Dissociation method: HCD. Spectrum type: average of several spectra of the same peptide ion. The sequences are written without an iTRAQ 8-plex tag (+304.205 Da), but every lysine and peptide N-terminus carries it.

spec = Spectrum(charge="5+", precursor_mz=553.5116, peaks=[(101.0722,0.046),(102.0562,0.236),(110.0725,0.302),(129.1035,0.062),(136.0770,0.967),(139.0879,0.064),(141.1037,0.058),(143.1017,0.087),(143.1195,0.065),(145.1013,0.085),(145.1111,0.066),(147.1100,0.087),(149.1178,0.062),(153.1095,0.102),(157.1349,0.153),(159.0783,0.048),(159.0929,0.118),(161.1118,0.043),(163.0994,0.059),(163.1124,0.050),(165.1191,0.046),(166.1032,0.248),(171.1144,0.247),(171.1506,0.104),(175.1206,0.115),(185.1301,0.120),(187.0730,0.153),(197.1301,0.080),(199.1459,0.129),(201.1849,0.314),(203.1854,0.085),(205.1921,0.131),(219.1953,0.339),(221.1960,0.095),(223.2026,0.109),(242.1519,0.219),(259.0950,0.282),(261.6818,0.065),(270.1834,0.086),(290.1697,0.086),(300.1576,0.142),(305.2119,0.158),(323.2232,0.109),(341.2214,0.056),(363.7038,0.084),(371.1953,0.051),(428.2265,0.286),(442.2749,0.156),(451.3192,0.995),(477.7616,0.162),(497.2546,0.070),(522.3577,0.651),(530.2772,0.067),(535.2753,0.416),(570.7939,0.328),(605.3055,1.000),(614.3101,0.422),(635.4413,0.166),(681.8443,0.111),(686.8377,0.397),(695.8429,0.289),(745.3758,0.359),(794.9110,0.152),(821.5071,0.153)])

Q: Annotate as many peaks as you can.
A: 605.31 is b8-H2O++, 451.32 is y1, 136.08 is Imm-Y, 522.36 is y2, 614.31 is b8++, 535.28 is b6++, 686.84 is b9-H2O++, 745.38 is b10++, 570.79 is b7++, 110.07 is Imm-H, 695.84 is b9++, 428.23 is b4++, 171.11 is internal VA, 102.06 is Imm-E, 242.15 is internal VAA, 635.44 is y3, 477.76 is b5++, 305.21 is intact tag, 442.27 is b1, 187.07 is internal DA, 157.13 is internal AL-CO, 821.51 is y5, 794.91 is b11++, 300.16 is internal LGE, 199.15 is internal VV, 185.13 is internal AL, 171.15 is internal VV-CO, 270.18 is internal VVA, 290.17 is b2++, 363.70 is b3++, 497.25 is b10+++, 530.28 is b11+++, 261.68 is y2++, 143.12 is internal VA-CO, 341.22 is internal VVAA, 371.20 is internal ALGE, 159.08 is internal AS

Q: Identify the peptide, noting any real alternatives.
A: HHFEVDASYVVVAALGELAK - high